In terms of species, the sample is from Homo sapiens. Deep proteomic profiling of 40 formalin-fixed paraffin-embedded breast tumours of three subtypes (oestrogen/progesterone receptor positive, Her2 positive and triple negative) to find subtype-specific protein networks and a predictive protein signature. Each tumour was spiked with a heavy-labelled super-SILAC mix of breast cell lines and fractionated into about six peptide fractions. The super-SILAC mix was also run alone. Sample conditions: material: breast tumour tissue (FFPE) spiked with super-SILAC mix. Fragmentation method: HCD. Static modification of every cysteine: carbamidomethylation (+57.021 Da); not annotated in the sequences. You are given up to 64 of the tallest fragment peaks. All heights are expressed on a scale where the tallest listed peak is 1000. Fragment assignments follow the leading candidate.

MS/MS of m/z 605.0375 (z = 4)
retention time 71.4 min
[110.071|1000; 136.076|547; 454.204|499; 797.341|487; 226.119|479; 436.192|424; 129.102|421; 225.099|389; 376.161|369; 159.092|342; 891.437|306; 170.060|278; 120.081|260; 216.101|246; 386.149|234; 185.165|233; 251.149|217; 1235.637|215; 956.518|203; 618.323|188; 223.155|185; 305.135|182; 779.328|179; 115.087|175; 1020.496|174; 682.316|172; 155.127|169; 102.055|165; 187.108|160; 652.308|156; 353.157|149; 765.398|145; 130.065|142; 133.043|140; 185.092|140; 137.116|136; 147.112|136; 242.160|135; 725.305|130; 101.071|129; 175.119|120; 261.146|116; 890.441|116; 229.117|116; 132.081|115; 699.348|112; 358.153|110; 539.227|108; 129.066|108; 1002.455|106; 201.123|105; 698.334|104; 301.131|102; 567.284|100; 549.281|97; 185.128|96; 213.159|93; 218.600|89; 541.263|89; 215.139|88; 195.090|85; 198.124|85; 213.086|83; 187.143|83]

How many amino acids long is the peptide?
21 amino acid residues.

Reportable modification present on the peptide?
None.

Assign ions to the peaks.
y3+ +HGY = 376.161 | y4+ +Y = 539.227 | y5+ +L = 652.308 | y6+ +I = 765.398 | y11+ = 1235.637 | y11++ = 618.323 | y12++ +C = 698.334 | b2+ +HS = 225.099 | b3+ +Q = 353.157 | b4+ +T = 454.204 | b5+ +I = 567.284 | b6+ +D = 682.316 | b7+ +D = 797.341 | y3-H2O+ = 358.153 | b4-H2O+ = 436.192 | b4-H2O++ = 218.600 | b5-H2O+ = 549.281 | b7-H2O+ = 779.328 | internal-PS = 185.092 | internal-TI-CO = 187.143 | internal-PQ-CO = 198.124 | internal-ID-CO = 201.123 | internal-DP = 213.086 | internal-TI = 215.139 | internal-PQ = 226.119 | internal-ID = 229.117 | internal-YH = 301.131 | internal-PQC = 386.149 | Q immonium = 101.071 | H immonium = 110.071 | C(cam) immonium = 133.043 | Y immonium = 136.076

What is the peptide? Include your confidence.
HSQTIDDPQCPSGTKILYHGY
Probability: 0.99
Runners-up: none found

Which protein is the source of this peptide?
Collagen alpha-1(IV) chain (COL4A1, P02462), residues 1451 to 1471.

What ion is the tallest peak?
m/z 110.071 represents H immonium, namely the immonium ion of histidine.